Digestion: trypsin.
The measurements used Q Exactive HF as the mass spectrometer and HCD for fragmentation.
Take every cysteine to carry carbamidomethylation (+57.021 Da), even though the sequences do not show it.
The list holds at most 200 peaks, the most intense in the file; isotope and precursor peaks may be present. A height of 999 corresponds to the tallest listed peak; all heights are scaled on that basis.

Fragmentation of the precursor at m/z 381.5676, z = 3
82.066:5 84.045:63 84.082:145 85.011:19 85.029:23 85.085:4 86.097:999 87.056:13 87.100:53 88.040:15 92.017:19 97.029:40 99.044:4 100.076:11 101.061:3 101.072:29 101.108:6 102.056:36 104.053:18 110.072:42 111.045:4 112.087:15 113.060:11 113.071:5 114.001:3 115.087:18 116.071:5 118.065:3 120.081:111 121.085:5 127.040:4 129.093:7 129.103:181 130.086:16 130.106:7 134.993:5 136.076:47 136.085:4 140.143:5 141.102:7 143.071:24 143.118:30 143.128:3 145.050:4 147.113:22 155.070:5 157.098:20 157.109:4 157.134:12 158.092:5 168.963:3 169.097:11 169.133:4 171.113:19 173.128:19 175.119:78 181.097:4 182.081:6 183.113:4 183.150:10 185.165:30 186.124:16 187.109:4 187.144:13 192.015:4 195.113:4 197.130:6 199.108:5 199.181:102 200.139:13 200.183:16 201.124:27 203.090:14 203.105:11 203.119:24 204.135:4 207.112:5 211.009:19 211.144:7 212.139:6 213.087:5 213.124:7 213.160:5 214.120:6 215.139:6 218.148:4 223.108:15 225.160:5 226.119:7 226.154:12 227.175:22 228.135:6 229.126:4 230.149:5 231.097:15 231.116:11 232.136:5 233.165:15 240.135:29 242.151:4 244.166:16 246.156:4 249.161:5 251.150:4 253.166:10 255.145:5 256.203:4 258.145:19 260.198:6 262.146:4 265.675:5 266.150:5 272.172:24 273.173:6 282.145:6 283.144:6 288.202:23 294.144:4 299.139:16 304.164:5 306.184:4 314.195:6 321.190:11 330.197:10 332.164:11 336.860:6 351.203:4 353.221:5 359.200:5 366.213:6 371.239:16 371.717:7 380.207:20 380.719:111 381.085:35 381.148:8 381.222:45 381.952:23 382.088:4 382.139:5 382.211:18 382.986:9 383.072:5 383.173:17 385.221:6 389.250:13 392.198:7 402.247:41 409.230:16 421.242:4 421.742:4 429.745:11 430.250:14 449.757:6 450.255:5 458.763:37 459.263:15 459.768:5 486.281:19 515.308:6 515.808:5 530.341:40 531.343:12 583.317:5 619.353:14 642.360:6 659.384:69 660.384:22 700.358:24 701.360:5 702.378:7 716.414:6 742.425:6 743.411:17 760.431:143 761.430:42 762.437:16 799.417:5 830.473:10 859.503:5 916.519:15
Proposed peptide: LLGVTEKNLR 99%
Calculated monoisotopic mass: 1141.6819 Da | Precursor mass error: -0.8 ppm | Intensity explained: 63%
Assigned peaks: 86.097 = immonium L/I; 129.103 = internal GV-CO; 84.082 = immonium K-NH3; 760.431 = y6; 199.181 = a2; 175.119 = y1; 659.384 = y5; 84.045 = immonium E-H2O; 87.100 = immonium L/I isotope; 761.430 = y6 isotope; 402.247 = y3; 530.341 = y4; 458.763 = y8^2+; 102.056 = immonium E; 143.118 = internal LG-CO; 240.135 = internal EK-H2O; 201.124 = internal VT; 288.202 = y2; 227.175 = b2; 660.384 = y5 isotope; 157.098 = internal GV; 173.128 = internal VT-CO; 258.145 = internal EK; 171.113 = internal LG; 743.411 = y6-NH3; 200.183 = a2 isotope; 762.437 = y6 2nd isotope; 112.087 = immonium R-NH3; 459.263 = y8^2+ isotope; 916.519 = y8; 231.097 = internal TE; 430.250 = y7^2+; 87.056 = immonium N; 200.139 = internal NL-CO; 531.343 = y4 isotope; 203.105 = internal TE-CO; 321.190 = y5-H2O^2+; 330.197 = y5^2+; 130.106 = internal GV-CO isotope; 371.717 = y6-H2O^2+; 449.757 = y8-H2O^2+; 515.308 = y9^2+; 385.221 = y3-NH3; 228.135 = internal NL; 742.425 = y6-H2O; 101.108 = immonium K; 642.360 = y5-NH3; 265.675 = y4^2+; 515.808 = y9^2+ isotope; 158.092 = y1-NH3; 859.503 = y7; 230.149 = internal EK-CO; 459.768 = y8^2+ 2nd isotope; 213.087 = internal TE-H2O; 450.255 = y8-H2O^2+ isotope; 421.742 = y7-NH3^2+; 183.113 = internal VT-H2O; 256.203 = a3; 157.109 = y1-H2O; 85.085 = immonium K-NH3 isotope